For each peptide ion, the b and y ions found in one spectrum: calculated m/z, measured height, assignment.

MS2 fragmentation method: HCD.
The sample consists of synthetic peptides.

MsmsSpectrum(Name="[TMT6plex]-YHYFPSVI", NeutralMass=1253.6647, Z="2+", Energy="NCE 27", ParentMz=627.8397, peakList=[(840.424, 1000, "b4"), (415.255, 590, "y4"), (512.758, 510, "b6^2"), (420.716, 470, "b4^2"), (693.356, 340, "b3"), (562.292, 210, "b7^2"), (530.292, 160, "b2"), (231.170, 110, "y2"), (469.242, 110, "b5^2"), (1024.509, 50, "b6"), (132.102, 30, "y1"), (393.234, 20, "b1")])

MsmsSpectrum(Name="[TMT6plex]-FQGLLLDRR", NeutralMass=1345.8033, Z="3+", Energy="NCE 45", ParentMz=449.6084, peakList=[(175.119, 1000, "y1"), (562.319, 810, "b3"), (505.297, 580, "b2"), (377.239, 510, "b1"), (166.114, 480, "y2^2"), (675.403, 150, "b4"), (331.220, 130, "y2"), (336.711, 30, "y5^2"), (393.253, 30, "y6^2"), (223.627, 20, "y3^2"), (280.169, 20, "y4^2"), (446.247, 20, "y3"), (485.793, 20, "y8^2"), (559.331, 20, "y4"), (788.487, 20, "b5"), (421.764, 10, "y7^2")])

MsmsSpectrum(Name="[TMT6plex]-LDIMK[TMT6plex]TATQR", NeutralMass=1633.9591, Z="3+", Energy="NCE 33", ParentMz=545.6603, peakList=[(175.119, 1000, "y1"), (458.281, 1000, "b2"), (589.350, 1000, "y8^2"), (530.335, 333, "b5^2"), (616.378, 333, "b7^2"), (646.863, 333, "y9^2"), (730.931, 333, "b9^2")])

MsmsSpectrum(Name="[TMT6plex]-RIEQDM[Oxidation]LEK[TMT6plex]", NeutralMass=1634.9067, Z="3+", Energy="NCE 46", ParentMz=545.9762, peakList=[(436.245, 1000, "b5^2"), (376.276, 520, "y1"), (505.318, 510, "y2"), (871.484, 290, "b5"), (314.703, 280, "b3^2"), (628.398, 210, "b3"), (618.402, 190, "y3"), (193.639, 140, "b1^2"), (378.732, 130, "b4^2"), (386.271, 100, "b1"), (756.457, 70, "b4"), (250.181, 20, "b2^2"), (499.355, 20, "b2"), (509.763, 20, "b6^2"), (765.438, 10, "y4")])